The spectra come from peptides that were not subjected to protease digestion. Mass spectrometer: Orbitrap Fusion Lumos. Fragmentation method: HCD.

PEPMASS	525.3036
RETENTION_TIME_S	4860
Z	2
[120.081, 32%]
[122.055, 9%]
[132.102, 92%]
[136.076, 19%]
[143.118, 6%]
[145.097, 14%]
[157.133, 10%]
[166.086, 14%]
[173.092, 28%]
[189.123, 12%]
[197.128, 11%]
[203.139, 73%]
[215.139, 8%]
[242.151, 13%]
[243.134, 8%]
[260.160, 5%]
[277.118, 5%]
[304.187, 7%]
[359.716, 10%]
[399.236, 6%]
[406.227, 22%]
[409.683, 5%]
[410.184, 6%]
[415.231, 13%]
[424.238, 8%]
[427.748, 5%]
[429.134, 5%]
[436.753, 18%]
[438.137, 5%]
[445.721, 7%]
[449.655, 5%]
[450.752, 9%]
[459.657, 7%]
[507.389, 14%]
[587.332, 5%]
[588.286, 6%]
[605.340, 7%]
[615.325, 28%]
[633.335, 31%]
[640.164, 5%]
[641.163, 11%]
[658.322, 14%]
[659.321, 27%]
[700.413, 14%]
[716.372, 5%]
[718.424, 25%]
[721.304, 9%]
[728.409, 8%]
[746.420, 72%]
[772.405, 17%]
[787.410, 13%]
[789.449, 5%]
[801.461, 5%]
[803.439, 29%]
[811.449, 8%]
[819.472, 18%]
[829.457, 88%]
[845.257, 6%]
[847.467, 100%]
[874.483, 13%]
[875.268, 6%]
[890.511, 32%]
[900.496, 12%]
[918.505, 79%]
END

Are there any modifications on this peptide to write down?
No, none.

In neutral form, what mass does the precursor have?
M = (m/z − 1.00728) × 2 = 1048.593 Da.

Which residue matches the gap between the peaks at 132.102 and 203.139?
The residue matching the gap of 71.037 is alanine (A), residue mass 71.037.

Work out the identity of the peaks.
imm(F) 120.081 | y1 132.102 | int TA-CO 145.097 | int TA 173.092 | y2 203.139 | a2 215.139 | b2 243.134 | y3 304.187 | b3 399.236 | b7-H2O^2+ 415.231 | b7^2+ 424.238 | b8-H2O^2+ 450.752 | a5 605.340 | b5-H2O 615.325 | b5 633.335 | a6 718.424 | b6-H2O 728.409 | b6 746.420 | a7 819.472 | b7-H2O 829.457 | b7 847.467 | a8 890.511 | b8-H2O 900.496 | b8 918.505

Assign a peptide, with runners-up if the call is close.
ELRSFLTAL
Conf.: firm, 99%

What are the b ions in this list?
b2, b3, b5, b6, b7 and b8.

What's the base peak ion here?
It is b7 at m/z 847.467: the first 7 residues (ELRSFLT), charge 1+.

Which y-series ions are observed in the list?
y1, y2 and y3.

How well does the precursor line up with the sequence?
Against the calculated m/z of 525.3031, the error is +0.9 ppm.